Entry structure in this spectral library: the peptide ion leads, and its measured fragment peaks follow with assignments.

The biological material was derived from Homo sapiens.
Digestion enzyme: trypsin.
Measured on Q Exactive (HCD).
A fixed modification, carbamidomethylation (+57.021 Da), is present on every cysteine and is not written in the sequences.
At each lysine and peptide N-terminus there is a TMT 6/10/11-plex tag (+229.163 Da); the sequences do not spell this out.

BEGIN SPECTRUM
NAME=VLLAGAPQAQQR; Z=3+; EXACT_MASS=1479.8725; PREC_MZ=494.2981
#MZ	Int.	label
683.465	999	b5
555.407	831	b3
442.323	816	b2
727.385	698	y6
502.273	558	y4
329.239	518	b1
230.170	492	cleaved tag
626.444	414	b4
630.331	410	y5
315.184	381
343.695	341
226.119	264	internal-PQ
613.305	259	y5-NH3
175.119	247	y1
492.302	239
364.196	189	y6 2+
754.503	186	b6
248.181	180
301.244	153	a1
376.276	150
286.151	123	y2-NH3
431.236	108	y3
686.382	97
198.124	94	internal-PQ-CO
527.413	86	a3
726.505	84	a6
386.239	84
355.683	83	y6-NH3 2+
301.187	82
297.156	81	internal-APQ
710.358	81	y6-NH3
120.081	73
303.178	69	y2
414.327	63	a2
855.443	61	y8
393.234	61
397.183	57
682.461	55
365.239	54
311.135	54
136.076	51
200.103	51	internal-QA
612.320	50
425.214	50	internal-PQAQ
629.362	47
414.210	47	y3-NH3
143.118	45
380.157	42
473.328	41
396.198	41
240.098	39
188.159	38
158.092	38	y1-NH3
176.160	38
655.471	38	a5
464.308	37
268.140	36
675.386	36
491.303	35
389.208	35
343.254	22
269.125	22
306.664	22
471.312	22
END SPECTRUM
Chance of being right: 0.99

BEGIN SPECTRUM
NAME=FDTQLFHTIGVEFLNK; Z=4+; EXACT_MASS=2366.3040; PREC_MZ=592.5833
#MZ	Int.	label
490.320	999	y2
120.081	660	Imm-F
981.526	516	b6
695.373	442	b10 2+
376.276	400	y1
610.319	389	b8 2+
834.457	383	b5
601.315	369	b8-H2O 2+
230.171	351	cleaved tag
559.796	301	b7 2+
721.374	291	b4
473.292	185	y2-NH3
603.403	178	y3
588.308	147
643.860	133
492.266	131	b2
587.317	98
657.857	94	b9-H2O 2+
809.427	92	b12 2+
545.798	88
596.824	84
744.908	77	b11 2+
355.070	73
686.868	73	b10-H2O 2+ 13C
501.289	66
686.366	65	b10-H2O 2+
666.864	62	b9 2+
953.530	61	a6
730.908	59
233.165	59
596.321	56
239.114	54	internal-HT
285.010	53
806.462	52	a5
216.145	50
800.425	45	b12-H2O 2+
750.471	43	y4
721.902	41
1118.586	40	b7
221.103	40	internal-HT-H2O
693.381	36	a4
673.360	35
157.126	33
193.142	33
239.095	30
409.220	29	internal-HTIG
386.261	29
653.367	26
193.109	26
489.317	26
330.270	25
248.181	24
313.244	24
368.172	23	internal-FHT-H2O
652.866	23
417.733	23
257.140	23	internal-FH-CO
694.875	22
285.134	22	internal-FH
586.376	21	y3-NH3
386.183	21	internal-FHT
377.239	21	b1
183.113	21
272.161	20	internal-TIG
END SPECTRUM
Chance of being right: 0.99

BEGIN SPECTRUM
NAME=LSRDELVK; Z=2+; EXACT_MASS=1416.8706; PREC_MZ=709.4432
#MZ	Int.	label
230.170	999	cleaved tag
700.929	768	prec-NH3 2+
1263.761	455
1260.751	427
1262.755	411
376.275	376	y1
433.296	303
248.180	206
1259.577	172
393.233	162
1245.739	143
1060.622	112
984.411	110
365.238	109
684.389	109	b4-NH3
700.435	109	prec-H2O 2+
717.470	108	y4
1259.751	107
343.254	100	b1
1042.611	98	b7
588.428	97	y3
1243.725	95
830.457	87	b5
1014.612	80	a7
813.433	79	b5-NH3
315.259	79	a1
1262.586	78
475.344	78	y2
1242.736	77
1024.474	75
188.160	74
176.159	72
173.149	72
544.367	71
1025.581	68	b7-NH3
186.153	65
1258.567	40
926.519	39	b6-NH3
832.497	38	y5
1188.715	37
1263.609	36
943.538	36	b6
632.383	36
699.462	36	y4-H2O
691.930	35
629.430	35
586.389	33	b3
631.378	33
688.430	29
604.400	29
595.308	28
155.126	27
662.368	27
138.055	27
447.314	27
727.345	26
679.423	25
430.286	25	b2
802.461	24	a5
694.433	24
630.879	23
823.398	23
175.086	23
156.123	22
END SPECTRUM
Chance of being right: 0.99

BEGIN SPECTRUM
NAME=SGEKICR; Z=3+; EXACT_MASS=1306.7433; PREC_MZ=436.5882
#MZ	Int.	label
575.815	999
230.170	440	cleaved tag
430.766	432	b4 2+
993.494	295
175.119	272	y1
473.310	265
487.308	224	b5 2+
575.315	204
566.802	160
539.796	123
416.768	117
248.181	115
503.267	101	b3
703.396	98
158.092	94	y1-NH3
374.223	84	b2
318.123	79	y2-NH3
133.043	67	Imm-C(cam)
406.252	65
975.471	65
553.826	56
496.281	52	y6 2+
475.272	51	a3
921.460	51
590.315	50
520.292	50
188.160	50
176.159	49
992.502	49
403.249	47	y4 2+
788.483	45
335.150	28	y2
553.327	27
448.233	25	y3
289.207	25	a1
605.326	25
1022.496	24
317.201	24	b1
816.477	24
675.402	21
158.136	21
544.329	21	internal-GEK
394.747	20
648.367	19
376.276	19
530.809	19
279.694	19
349.742	19
1051.566	18
265.696	18
363.739	17
343.196	16
948.511	16
352.203	16
421.760	16	b4-H2O 2+
632.356	16
558.299	16
421.923	16
1318.051	16
203.060	15
230.181	15
341.019	15
467.770	14	y5 2+
551.798	14
END SPECTRUM
Chance of being right: 0.99

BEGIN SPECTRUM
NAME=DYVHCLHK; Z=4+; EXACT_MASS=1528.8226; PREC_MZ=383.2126
#MZ	Int.	label
345.197	999	b1
230.170	906	cleaved tag
343.254	781
376.275	774	y1
508.261	605	b2
480.265	412	a2
251.173	370
159.092	363
513.334	347	y2
357.188	326
607.329	320	b3
136.076	317	Imm-Y
315.259	294
175.119	276
529.333	276
257.171	270	y2 2+
298.097	221
485.247	194
440.224	182
462.257	140	y5 2+
626.418	139	y3
302.161	137
248.180	135
246.127	135
155.092	134
374.214	130
393.729	129	y4 2+
554.305	129
273.212	126
579.334	120	a3
158.093	119
361.881	116
181.097	115
376.193	114
393.170	112
361.549	99
372.698	96	b4 2+
260.626	91
501.338	87
786.449	80	y4
356.206	74
246.156	73
438.714	73
120.081	69
133.043	68	Imm-C(cam)
367.229	67
407.207	67
411.180	65	internal-HCL
270.181	58
360.280	55
234.614	53
175.086	51
489.359	50
508.295	50
188.159	34
363.728	33
176.159	33
591.334	31
537.278	30
187.086	29
567.349	29
173.149	28
237.135	27
312.177	27
END SPECTRUM
Chance of being right: 0.99